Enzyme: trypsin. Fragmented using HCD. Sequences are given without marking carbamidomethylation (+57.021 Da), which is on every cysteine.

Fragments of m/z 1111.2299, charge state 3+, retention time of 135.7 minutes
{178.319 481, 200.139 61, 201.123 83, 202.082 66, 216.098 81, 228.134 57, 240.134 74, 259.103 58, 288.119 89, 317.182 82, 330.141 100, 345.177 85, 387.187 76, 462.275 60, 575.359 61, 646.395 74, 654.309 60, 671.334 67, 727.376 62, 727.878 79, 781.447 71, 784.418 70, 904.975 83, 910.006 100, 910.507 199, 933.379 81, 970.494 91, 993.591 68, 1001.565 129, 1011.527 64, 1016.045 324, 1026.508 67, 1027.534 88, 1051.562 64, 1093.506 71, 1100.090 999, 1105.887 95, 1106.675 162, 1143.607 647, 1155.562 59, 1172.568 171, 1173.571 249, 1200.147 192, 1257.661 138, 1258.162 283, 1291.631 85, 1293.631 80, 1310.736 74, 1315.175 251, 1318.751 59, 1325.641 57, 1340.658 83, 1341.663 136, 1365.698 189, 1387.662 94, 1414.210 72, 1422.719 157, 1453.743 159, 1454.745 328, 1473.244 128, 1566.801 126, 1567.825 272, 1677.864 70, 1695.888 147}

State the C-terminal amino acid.
K, that is, lysine.

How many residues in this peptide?
Peptide length = 31 residues.

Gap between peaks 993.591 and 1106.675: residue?
Between the peaks lies a gap of 113.084, matching leucine or isoleucine (L/I), for which the residue mass is 113.084.

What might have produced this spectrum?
{"VTGETNTDDLSPAPDAWSRPDIPLHALAMLK": 0.99}

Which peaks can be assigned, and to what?
462.275 (y4); 575.359 (y5 +L); 646.395 (y6 +A); 993.591 (y9 +PLH); 1106.675 (y10 +I); 1318.751 (y12 +PD); 781.447 (y14++ +SR); 910.006 (y16++ +AW); 1016.045 (y18++ +PD); 1051.562 (y19++ +A); 1100.090 (y20++ +P); 1143.607 (y21++ +S); 1200.147 (y22++ +L); 1257.661 (y23++ +D); 1315.175 (y24++ +D); 1365.698 (y25++ +T); 1422.719 (y26++ +N); 1473.244 (y27++ +T); 201.123 (b2 +VT); 387.187 (b4 +GE); 933.379 (b9); 1414.210 (y26-NH3++); 240.134 (b3-H2O); 216.098 (int(TN)); 288.119 (int(TGE)); 910.507 (y16++ 13C); 1258.162 (y23++ 13C)

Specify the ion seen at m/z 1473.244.
You are looking at y27++ at m/z 1473.244, which corresponds to the last 27 residues (TNTDDLSPAPDAWSRPDIPLHALAMLK), charge 2+.